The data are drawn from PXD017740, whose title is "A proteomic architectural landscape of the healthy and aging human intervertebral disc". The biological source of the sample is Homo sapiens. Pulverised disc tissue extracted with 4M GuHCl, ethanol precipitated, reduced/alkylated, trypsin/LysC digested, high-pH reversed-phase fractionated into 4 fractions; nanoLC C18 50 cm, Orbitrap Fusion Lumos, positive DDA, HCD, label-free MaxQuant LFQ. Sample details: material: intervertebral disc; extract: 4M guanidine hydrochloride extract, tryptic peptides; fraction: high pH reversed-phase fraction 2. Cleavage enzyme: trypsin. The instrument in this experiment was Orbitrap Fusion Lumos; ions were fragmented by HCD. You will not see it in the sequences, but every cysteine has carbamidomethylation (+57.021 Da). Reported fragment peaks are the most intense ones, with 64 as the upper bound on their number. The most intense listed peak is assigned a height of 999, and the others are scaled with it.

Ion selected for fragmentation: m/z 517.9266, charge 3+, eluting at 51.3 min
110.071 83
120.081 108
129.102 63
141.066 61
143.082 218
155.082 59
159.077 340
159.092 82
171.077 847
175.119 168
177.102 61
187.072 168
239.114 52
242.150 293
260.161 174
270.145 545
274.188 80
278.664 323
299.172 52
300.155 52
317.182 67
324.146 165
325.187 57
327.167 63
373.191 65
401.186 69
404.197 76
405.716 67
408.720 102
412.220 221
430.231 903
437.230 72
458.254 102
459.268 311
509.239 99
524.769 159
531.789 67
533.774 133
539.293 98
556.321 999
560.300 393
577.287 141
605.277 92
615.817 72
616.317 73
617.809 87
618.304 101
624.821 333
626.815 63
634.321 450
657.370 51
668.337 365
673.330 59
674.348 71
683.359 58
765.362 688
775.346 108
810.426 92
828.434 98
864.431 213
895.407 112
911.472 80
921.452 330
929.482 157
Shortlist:
- N(+0.98)ALWHTGNTPGQVR | almost certain
Chemical formula: C67H102N22O21
Precursor mass error: -0.7 ppm
Explained intensity: 34%
Bonds covered: 10 of 13
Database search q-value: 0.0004
Neutral mass: 1550.758 Da
Order not fixed by the main ion series: N1-A2, G7-N8, G11-Q12
What each peak is:
556.32 y5
159.08 a2
278.66 y5++
459.27 y4
187.07 b2
175.12 y1
524.77 y10-H2O++
929.48 y9
533.77 y10++
895.41 b8
618.30 y11-NH3++
539.29 y5-NH3
828.43 y8
810.43 y8-H2O
617.81 y11-H2O++
110.07 H immonium
159.09 W immonium
911.47 y9-H2O
274.19 y2
437.23 int. LWH
674.35 y12-H2O++
405.72 y8-H2O++
626.82 y11++
683.36 y12++
300.16 b3
657.37 y6